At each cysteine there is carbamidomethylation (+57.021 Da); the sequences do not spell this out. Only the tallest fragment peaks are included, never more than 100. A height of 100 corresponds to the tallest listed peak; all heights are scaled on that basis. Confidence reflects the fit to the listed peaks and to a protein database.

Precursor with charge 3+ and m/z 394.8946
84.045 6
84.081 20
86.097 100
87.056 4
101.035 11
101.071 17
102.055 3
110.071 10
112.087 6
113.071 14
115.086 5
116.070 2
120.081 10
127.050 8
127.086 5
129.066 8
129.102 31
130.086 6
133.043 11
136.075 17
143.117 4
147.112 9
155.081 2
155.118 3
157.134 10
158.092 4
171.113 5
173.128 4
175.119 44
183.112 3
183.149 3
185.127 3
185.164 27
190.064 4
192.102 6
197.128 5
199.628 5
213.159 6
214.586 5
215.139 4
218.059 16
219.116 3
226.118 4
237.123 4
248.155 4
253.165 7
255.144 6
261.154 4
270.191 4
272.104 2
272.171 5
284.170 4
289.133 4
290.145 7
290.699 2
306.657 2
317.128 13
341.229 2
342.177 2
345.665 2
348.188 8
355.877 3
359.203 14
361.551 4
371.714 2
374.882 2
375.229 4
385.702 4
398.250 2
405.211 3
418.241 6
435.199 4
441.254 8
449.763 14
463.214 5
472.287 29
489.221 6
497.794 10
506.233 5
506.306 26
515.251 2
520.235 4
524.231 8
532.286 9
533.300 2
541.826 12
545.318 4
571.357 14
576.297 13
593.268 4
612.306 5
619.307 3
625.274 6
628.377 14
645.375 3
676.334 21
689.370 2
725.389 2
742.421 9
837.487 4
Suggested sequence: [+43.0058]-GAIRPLNKDR (0.85)
PTMs: carbamylation on the N-terminus | Chemical formula: C49H87N19O15 | Calculated mass: 1181.6629 Da | Mass error: -0.8 ppm | Matched intensity: 36% | Organism: Dreissena polymorpha | Residues whose order the peaks leave open: none
Annotation: 86.097: imm. L/I | 175.119: y1 | 506.306: y8²⁺ | 84.081: imm. K-NH3 | 449.763: y7²⁺ | 541.826: y9²⁺ | 101.035: b1 | 497.794: y8-NH3²⁺ | 742.421: y6 | 532.286: y4 | 441.254: b4 | 290.145: y2 | 418.241: y3 | 112.087: imm. R-NH3 | 87.056: imm. N | 158.092: y1-NH3 | 361.551: y9³⁺ | 645.375: y5 | 725.389: y6-NH3 | 515.251: y4-NH3 | 341.229: internal-AIR | 371.714: y6²⁺

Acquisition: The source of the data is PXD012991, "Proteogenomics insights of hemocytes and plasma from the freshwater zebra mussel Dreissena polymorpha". Species: Dreissena polymorpha. Proteolysis was carried out with trypsin. Mass spectrometer used: Q Exactive.